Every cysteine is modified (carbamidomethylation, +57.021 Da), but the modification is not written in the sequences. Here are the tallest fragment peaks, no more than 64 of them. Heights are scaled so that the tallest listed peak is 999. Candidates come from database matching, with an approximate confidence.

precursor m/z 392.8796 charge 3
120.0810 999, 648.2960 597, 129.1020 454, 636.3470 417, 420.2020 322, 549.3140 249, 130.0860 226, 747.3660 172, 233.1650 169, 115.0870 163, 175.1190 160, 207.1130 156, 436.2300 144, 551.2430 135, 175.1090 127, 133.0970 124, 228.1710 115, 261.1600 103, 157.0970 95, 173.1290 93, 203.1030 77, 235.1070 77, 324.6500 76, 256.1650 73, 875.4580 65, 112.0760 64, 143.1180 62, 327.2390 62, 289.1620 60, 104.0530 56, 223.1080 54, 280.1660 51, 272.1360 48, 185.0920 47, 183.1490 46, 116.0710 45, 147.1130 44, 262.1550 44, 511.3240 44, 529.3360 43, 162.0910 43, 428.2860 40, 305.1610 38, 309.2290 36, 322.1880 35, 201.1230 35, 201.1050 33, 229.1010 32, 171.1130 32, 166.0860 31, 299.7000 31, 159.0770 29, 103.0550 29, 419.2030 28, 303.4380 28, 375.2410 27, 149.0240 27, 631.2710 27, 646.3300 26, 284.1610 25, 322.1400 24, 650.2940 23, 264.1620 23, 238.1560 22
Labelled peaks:
175.1190  y1 +R
289.1620  y2 +N
420.2020  y3 +M
551.2430  y4 +M
648.2960  y5 +P
324.6500  y5++
747.3660  y6 +V
875.4580  y7 +K
203.1030  b2 +TT
529.3360  b5 +VKV
272.1360  y2-NH3
631.2710  y5-NH3
185.0920  b2-H2O
284.1610  b3-H2O
511.3240  b5-H2O
256.1650  b5-H2O++
175.1090  a2
327.2390  internal-VKV
428.2860  internal-TVKV
104.0530  imm(M)
Rank 1: TTVKVPMMNR
How sure: very high, 99%
Formula: C49H89N15O14S2 | Calculated mass: 1175.6155 Da | Matched intensity: 33% | Bonds covered: 8 of 9 | Protein: Alpha-1-antiproteinase (SERPINA1, P34955) | Protein positions: 236-245 | Observed mass: 1175.617 Da | Stretches of unproven order: none

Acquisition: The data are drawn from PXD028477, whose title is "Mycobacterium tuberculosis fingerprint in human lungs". The study covers Homo sapiens and Mycobacterium tuberculosis H37Rv. The sample: material: exhaled breath condensate; extract: total protein, trypsin digest. Digested with trypsin. Instrument used: Q Exactive HF-X.